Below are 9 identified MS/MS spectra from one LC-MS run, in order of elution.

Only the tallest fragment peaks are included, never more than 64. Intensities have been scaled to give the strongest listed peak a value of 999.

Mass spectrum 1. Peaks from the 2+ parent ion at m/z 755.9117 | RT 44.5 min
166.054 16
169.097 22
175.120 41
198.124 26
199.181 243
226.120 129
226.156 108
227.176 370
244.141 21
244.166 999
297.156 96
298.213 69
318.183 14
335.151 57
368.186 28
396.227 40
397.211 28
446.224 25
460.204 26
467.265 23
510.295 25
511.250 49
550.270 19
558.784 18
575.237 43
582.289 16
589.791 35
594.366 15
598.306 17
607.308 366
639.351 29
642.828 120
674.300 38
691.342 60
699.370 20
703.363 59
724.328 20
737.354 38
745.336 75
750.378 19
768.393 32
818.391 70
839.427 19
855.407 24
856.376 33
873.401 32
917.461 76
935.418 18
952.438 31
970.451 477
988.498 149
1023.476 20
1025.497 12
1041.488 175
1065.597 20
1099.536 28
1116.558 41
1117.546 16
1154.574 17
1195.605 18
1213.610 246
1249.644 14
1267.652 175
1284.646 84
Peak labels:
- 244.166: y2
- 446.224: y4
- 703.363: y6
- 818.391: y7
- 917.461: y8
- 988.498: y9
- 1116.558: y10
- 558.784: y10 2+
- 1213.610: y11
- 607.308: y11 2+
- 1284.646: y12
- 642.828: y12 2+
- 699.370: y13 2+
- 227.176: b2
- 298.213: b3
- 594.366: b6
- 1065.597: b10
- 1267.652: b12
- 226.156: y2-H2O
- 1099.536: y10-NH3
- 550.270: y10-NH3 2+
- 1195.605: y11-H2O
- 598.306: y11-H2O 2+
- 1249.644: b12-H2O
- 199.181: a2
- 169.097: int. AP
- 198.124: int. PQ-CO
- 226.120: int. PQ
- 297.156: int. APQ
- 396.227: int. PQAV
- 460.204: int. DKES
- 511.250: int. PQAVD
- 639.351: int. PQAVDK
Assignment: ILAPQAVDKESDPK
Conf.: almost certain
Residues the ladder does not order: K9-E10, S11-D12, P13-K14

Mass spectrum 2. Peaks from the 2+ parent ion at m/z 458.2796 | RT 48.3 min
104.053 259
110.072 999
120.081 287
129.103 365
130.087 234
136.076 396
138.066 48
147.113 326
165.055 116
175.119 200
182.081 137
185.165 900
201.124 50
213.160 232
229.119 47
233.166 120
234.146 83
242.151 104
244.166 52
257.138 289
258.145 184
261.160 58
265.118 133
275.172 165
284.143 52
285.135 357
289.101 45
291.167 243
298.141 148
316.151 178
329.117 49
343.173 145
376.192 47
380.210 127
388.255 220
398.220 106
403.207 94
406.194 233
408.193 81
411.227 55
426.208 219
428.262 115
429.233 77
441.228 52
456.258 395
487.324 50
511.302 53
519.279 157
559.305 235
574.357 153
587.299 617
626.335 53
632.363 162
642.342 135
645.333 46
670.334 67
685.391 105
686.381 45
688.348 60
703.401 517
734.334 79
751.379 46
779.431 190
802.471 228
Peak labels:
- 147.113: y1
- 275.172: y2
- 388.255: y3
- 487.324: y4
- 244.166: y4 2+
- 574.357: y5
- 703.401: y6
- 802.471: y7
- 213.160: b2
- 429.233: b4
- 129.103: y1-H2O
- 130.087: y1-NH3
- 258.145: y2-NH3
- 685.391: y6-H2O
- 411.227: b4-H2O
- 185.165: a2
- 298.141: int. VES-H2O
- 316.151: int. VES
Assignment: IVESVLQK
Conf.: almost certain
Residues the ladder does not order: none

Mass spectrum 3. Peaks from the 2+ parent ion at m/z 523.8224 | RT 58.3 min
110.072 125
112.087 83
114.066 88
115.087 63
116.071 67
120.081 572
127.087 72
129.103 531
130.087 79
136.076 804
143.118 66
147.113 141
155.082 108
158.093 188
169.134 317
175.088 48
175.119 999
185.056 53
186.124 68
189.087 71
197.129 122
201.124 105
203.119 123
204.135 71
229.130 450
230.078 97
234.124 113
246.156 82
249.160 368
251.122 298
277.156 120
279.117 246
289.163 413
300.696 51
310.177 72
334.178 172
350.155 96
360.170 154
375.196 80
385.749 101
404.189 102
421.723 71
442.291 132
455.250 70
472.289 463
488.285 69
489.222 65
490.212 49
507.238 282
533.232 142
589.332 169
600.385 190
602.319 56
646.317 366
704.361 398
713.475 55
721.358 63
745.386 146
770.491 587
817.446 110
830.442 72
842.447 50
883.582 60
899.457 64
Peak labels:
- 175.119: y1
- 472.289: y4
- 600.385: y5
- 300.696: y5 2+
- 713.475: y6
- 770.491: y7
- 385.749: y7 2+
- 883.582: y8
- 442.291: y8 2+
- 277.156: b2
- 334.178: b3
- 158.093: y1-NH3
- 249.160: a2
- 112.087: imm R-NH3
- 136.076: imm Y
Assignment: YLGLKPSLR
Conf.: almost certain
Residues the ladder does not order: P6-L8

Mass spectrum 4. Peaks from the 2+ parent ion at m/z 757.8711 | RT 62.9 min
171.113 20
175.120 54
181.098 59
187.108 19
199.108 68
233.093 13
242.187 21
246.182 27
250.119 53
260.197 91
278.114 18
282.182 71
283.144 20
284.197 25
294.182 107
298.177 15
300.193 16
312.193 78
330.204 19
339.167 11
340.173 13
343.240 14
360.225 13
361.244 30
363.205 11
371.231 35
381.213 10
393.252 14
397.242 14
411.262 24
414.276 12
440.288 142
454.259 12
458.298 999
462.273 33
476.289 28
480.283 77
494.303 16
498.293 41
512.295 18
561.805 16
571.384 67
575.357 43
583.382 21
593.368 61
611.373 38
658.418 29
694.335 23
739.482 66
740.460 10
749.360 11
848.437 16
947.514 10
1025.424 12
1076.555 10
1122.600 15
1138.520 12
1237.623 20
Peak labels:
- 246.182: y2
- 1122.600: y10
- 561.805: y10 2+
- 1237.623: y11
- 278.114: b2
- 1138.520: b10
- 250.119: a2
- 749.360: parent-NH3 2+
Assignment: NYDGGFKNELMVK
Conf.: highly likely
Residues the ladder does not order: N1-Y2, G4-L10, V12-K13

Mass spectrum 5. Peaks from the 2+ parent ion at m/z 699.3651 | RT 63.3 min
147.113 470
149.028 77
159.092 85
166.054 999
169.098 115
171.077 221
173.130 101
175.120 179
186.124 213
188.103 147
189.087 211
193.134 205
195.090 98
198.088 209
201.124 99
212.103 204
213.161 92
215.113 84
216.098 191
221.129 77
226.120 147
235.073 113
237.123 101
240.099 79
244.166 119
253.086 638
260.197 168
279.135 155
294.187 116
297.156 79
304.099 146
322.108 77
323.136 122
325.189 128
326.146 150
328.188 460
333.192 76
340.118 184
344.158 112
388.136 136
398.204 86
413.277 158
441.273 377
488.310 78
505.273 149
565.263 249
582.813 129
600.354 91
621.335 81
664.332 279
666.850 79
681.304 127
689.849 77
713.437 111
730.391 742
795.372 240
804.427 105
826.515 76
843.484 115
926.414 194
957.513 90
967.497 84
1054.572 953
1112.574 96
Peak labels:
- 147.113: y1
- 333.192: y2
- 505.273: y4
- 730.391: y6
- 843.484: y7
- 957.513: y8
- 1054.572: y9
- 216.098: b2
- 344.158: b3
- 582.813: y10-H2O 2+
- 198.088: b2-H2O
- 326.146: b3-H2O
- 188.103: a2
- 297.156: int. PQA
- 325.189: int. PNL
- 398.204: int. PQAT
- 621.335: int. PNLPQA
- 159.092: imm W
Assignment: NTQPNLPQATWK
Conf.: almost certain
Residues the ladder does not order: N1-T2, P7-Q8, A9-T10

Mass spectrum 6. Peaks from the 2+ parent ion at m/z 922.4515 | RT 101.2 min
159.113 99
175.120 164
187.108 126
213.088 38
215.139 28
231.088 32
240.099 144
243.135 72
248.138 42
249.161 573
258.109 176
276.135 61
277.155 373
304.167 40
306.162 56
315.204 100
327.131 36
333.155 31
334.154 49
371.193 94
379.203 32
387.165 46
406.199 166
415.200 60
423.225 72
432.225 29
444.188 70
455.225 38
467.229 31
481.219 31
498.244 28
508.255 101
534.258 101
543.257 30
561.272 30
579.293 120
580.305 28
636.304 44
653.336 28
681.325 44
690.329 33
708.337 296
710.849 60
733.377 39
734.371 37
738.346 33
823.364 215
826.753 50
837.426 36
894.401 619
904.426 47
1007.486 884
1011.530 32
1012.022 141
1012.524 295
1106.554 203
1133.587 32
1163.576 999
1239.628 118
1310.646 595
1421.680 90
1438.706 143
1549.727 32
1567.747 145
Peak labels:
- 175.120: y1
- 306.162: y2
- 508.255: y4
- 579.293: y5
- 708.337: y6
- 823.364: y7
- 894.401: y8
- 1007.486: y9
- 1106.554: y10
- 1163.576: y11
- 1310.646: y12
- 1438.706: y13
- 1567.747: y14
- 277.155: b2
- 406.199: b3
- 534.258: b4
- 681.325: b5
- 738.346: b6
- 690.329: y6-H2O
- 1421.680: y13-NH3
- 710.849: y13-H2O 2+
- 1549.727: y14-H2O
- 249.161: a2
- 653.336: a5
- 215.139: int. LE-CO
- 240.099: int. EQ-H2O
- 243.135: int. LE
- 248.138: int. QF-CO
- 258.109: int. EQ
- 276.135: int. QF
- 304.167: int. FGV
- 333.155: int. QFG
- 371.193: int. LEQ
- 432.225: int. QFGV
Assignment: YLEQFGVIADEATTMR
Conf.: almost certain
Residues the ladder does not order: Y1-L2

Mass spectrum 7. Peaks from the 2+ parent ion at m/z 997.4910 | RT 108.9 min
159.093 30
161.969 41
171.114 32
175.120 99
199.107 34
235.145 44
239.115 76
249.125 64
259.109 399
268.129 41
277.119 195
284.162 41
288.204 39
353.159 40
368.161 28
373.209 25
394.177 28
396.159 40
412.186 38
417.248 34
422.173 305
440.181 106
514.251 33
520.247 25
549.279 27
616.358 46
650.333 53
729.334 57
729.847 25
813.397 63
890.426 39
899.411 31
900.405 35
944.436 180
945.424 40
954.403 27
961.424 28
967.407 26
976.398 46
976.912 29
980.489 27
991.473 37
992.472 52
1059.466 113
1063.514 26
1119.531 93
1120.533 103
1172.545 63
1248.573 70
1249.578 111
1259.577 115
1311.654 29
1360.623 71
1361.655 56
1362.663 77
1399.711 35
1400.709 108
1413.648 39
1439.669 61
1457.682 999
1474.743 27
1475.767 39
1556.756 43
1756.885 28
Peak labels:
- 175.120: y1
- 288.204: y2
- 417.248: y3
- 890.426: y8
- 991.473: y9
- 1119.531: y11
- 1248.573: y12
- 1361.655: y13
- 1474.743: y14
- 373.209: b4
- 520.247: b5
- 284.162: b3-H2O
- 1120.533: y11 iso1
- 1362.663: y13 iso1
Assignment: STLAM(ox)LLEGATGETADEIR
Conf.: highly likely
Residues the ladder does not order: S1-A4, G9-A10, G12-D16

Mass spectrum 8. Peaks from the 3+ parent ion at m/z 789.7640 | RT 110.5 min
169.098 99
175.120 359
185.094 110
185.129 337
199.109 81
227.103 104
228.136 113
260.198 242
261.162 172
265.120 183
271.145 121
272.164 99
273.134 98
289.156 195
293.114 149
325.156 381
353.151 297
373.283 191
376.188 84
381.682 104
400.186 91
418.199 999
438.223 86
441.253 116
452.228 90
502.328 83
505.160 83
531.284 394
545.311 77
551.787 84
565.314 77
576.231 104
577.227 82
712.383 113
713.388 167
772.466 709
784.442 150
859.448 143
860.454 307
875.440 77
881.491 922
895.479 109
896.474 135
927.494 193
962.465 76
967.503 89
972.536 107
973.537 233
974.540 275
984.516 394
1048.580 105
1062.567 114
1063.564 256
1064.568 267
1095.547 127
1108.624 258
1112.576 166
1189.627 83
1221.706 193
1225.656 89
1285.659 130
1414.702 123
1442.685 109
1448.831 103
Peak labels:
- 175.120: y1
- 784.442: y6
- 881.491: y7
- 441.253: y7 2+
- 1108.624: y9
- 1221.706: y10
- 1448.831: y12
- 1048.580: y19 2+
- 185.129: b2
- 272.164: b3
Assignment: IASPEAAAAHNIINIPSLVYFR
Conf.: highly likely
Residues the ladder does not order: I1-A2, P4-H10, N11-I12, N14-I15, S17-F21

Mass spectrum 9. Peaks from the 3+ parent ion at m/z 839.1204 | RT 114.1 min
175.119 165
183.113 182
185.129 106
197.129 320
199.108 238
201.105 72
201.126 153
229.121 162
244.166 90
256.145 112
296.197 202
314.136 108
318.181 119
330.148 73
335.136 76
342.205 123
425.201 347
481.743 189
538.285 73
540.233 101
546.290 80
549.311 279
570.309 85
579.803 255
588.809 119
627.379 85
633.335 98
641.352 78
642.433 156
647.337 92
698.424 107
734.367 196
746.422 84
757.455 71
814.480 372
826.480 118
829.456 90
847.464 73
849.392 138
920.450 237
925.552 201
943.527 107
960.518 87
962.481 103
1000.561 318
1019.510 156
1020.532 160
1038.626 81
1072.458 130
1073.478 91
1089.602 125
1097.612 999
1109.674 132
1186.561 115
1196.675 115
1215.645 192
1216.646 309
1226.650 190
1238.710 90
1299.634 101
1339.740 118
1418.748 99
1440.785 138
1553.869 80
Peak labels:
- 175.119: y1
- 642.433: y5
- 757.455: y6
- 814.480: y7
- 1000.561: y8
- 1097.612: y9
- 549.311: y9 2+
- 1226.650: y10
- 1339.740: y11
- 1440.785: y12
- 1553.869: y13
- 199.108: b2
- 330.148: b3
- 849.392: b8
- 425.201: b8 2+
- 962.481: b9
- 481.743: b9 2+
- 538.285: b10 2+
- 588.809: b11 2+
- 1418.748: b13
- 579.803: b11-H2O 2+
- 633.335: int. PDGLHL
Assignment: TPMPDGLHLLTLEPWGDQILLR
Conf.: almost certain
Residues the ladder does not order: T1-P2, P4-H8, Q18-L21

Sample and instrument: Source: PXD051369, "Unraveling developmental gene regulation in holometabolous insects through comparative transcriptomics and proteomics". The sample was taken from Bombyx mori. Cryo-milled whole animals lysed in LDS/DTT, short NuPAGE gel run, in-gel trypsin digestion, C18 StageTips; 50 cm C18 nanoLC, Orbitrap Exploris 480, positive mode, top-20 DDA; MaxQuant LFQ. Sample details: material: whole animal; time: pupa, day 3 post-pupation; stage: pupa. Peptides were generated by digestion with trypsin. Mass spectrometer Orbitrap Exploris 480, fragmentation HCD.